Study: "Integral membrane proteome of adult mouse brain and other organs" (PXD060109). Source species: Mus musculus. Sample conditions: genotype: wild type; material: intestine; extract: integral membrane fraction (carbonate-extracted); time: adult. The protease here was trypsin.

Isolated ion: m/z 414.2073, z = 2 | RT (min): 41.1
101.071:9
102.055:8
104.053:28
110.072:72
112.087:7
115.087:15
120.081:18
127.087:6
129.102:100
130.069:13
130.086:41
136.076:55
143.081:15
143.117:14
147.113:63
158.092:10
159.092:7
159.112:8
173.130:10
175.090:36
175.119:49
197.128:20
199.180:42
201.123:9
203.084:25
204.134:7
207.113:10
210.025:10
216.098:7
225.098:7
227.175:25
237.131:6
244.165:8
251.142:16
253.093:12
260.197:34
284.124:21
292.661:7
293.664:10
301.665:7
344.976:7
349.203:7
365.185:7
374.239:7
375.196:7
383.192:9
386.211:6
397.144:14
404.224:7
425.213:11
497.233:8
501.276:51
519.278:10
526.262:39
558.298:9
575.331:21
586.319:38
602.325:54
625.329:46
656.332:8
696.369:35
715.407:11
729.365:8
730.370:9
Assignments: 175.119 is y1, 425.213 is y3, 526.262 is y4, 625.329 is y5, 696.369 is y6, 203.084 is b2, 158.092 is y1-NH3, 175.090 is a2, 104.053 is imm. M, 112.087 is imm. R-NH3, 136.076 is imm. Y
Candidates:
* MAVTYSR [99%]
Elemental formula: C35H58N10O11S
Error: -0.8 ppm
Bond coverage: 5 of 6
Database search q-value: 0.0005
Source protein: Membralin (Tmem259, Q8CIV2)
Protein positions: 51-57